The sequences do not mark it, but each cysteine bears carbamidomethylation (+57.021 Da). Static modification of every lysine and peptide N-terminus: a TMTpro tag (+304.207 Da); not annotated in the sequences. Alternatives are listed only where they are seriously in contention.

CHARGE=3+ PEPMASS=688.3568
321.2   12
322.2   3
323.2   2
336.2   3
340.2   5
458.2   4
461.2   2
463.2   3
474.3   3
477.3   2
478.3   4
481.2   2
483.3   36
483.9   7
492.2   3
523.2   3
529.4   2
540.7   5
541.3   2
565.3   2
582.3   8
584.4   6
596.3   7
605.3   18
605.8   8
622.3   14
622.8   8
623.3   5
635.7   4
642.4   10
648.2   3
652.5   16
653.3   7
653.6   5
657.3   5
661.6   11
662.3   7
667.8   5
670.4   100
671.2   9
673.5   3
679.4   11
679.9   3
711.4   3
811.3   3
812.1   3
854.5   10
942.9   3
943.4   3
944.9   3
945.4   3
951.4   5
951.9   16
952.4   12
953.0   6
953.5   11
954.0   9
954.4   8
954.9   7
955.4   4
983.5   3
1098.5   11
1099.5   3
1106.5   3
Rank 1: HSLPDEDGTGAPGPRPR (confident)
Modified residues: only the fixed ones; Calculated mass: 2062.0517 Da; Precursor mass error: -1.5 ppm; Intensity explained: 24%; Cleavages seen: 9 of 16; Protein: VWFA domain-containing protein (KY5_1103, A0A291Q310); Position in protein: 4-20; Observed mass: 2062.049 Da; Order not shown by the fragments: H1-S2, P4-D5, G8-G10, G13-P16
Ion assignments:
321.2   12 <unassigned>
322.2   3 <unassigned>
323.2   2 <unassigned>
336.2   3 <unassigned>
340.2   5 <unassigned>
458.2   4 <unassigned>
461.2   2 <unassigned>
463.2   3 <unassigned>
474.3   3 <unassigned>
477.3   2 <unassigned>
478.3   4 <unassigned>
481.2   2 <unassigned>
483.3   36 <y10^2>
483.9   7 <unassigned>
492.2   3 <unassigned>
523.2   3 <unassigned>
529.4   2 <b2>
540.7   5 <unassigned>
541.3   2 <unassigned>
565.3   2 <y5-NH3>
582.3   8 <y5>
584.4   6 <unassigned>
596.3   7 <unassigned>
605.3   18 <y12^2>
605.8   8 <unassigned>
622.3   14 <unassigned>
622.8   8 <unassigned>
623.3   5 <unassigned>
635.7   4 <unassigned>
642.4   10 <b3>
648.2   3 <unassigned>
652.5   16 <unassigned>
653.3   7 <unassigned>
653.6   5 <unassigned>
657.3   5 <b10^2>
661.6   11 <unassigned>
662.3   7 <unassigned>
667.8   5 <unassigned>
670.4   100 <unassigned>
671.2   9 <unassigned>
673.5   3 <unassigned>
679.4   11 <y6>
679.9   3 <unassigned>
711.4   3 <unassigned>
811.3   3 <unassigned>
812.1   3 <unassigned>
854.5   10 <b5>
942.9   3 <unassigned>
943.4   3 <unassigned>
944.9   3 <b16^2>
945.4   3 <unassigned>
951.4   5 <unassigned>
951.9   16 <unassigned>
952.4   12 <unassigned>
953.0   6 <unassigned>
953.5   11 <unassigned>
954.0   9 <unassigned>
954.4   8 <unassigned>
954.9   7 <unassigned>
955.4   4 <unassigned>
983.5   3 <b6>
1098.5   11 <b7>
1099.5   3 <b7+i>
1106.5   3 <unassigned>

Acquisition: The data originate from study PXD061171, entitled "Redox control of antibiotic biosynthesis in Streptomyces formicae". The analysed material came from Streptomyces formicae. Conditions of this sample: material: whole-cell biomass; medium: SFM agar; time: 5 days growth. The peptides come from proteins digested with trypsin. The mass spectrometer used was Orbitrap Eclipse, with CID as the fragmentation method. Expect fragment mass errors of up to 0.5 m/z.